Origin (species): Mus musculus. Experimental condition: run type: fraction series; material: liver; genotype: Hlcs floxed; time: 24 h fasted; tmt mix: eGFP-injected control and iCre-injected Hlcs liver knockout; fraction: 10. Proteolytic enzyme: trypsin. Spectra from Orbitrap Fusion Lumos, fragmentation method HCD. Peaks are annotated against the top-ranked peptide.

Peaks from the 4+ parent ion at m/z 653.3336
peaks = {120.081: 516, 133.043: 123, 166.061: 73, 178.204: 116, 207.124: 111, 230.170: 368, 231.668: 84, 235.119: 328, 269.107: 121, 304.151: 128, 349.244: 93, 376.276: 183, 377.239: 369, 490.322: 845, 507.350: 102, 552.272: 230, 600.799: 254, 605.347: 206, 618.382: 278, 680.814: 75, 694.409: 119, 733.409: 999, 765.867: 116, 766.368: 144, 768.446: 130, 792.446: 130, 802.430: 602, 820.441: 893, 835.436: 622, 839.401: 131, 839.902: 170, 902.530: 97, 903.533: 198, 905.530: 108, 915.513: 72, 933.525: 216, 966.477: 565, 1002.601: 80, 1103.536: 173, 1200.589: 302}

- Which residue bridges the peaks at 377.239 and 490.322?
  A difference of 113.083 is observed; it matches leucine or isoleucine (L/I), residue mass 113.084.

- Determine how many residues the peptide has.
  18 residues.

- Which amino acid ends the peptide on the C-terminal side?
  Lysine, K.

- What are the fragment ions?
  376.276 is y1+ | 605.347 is y3+ | 835.436 is y5+ | 966.477 is y6+ | 1103.536 is y7+ | 552.272 is y7++ | 1200.589 is y8+ | 600.799 is y8++ | 680.814 is y9++ | 765.867 is y11++ | 839.401 is y12++ | 377.239 is b1+ | 490.322 is b2+ | 618.382 is b3+ | 733.409 is b4+ | 820.441 is b5+ | 933.525 is b6+ | 802.430 is b5-H2O+ | 915.513 is b6-H2O+ | 349.244 is a1+ | 792.446 is a5+ | 905.530 is a6+ | 207.124 is int(PH-CO) | 235.119 is int(PH) | 269.107 is int(HM) | 120.081 is immonium F | 133.043 is immonium C(cam) | 230.170 is whole tag | 766.368 is y11++ 13C | 839.902 is y12++ 13C

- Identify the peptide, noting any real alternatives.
  (tmt)-FIQDSIFGLC(cam)PHMTEDNK(tmt)
Confidence: 99%
Lower-ranked matches: none in contention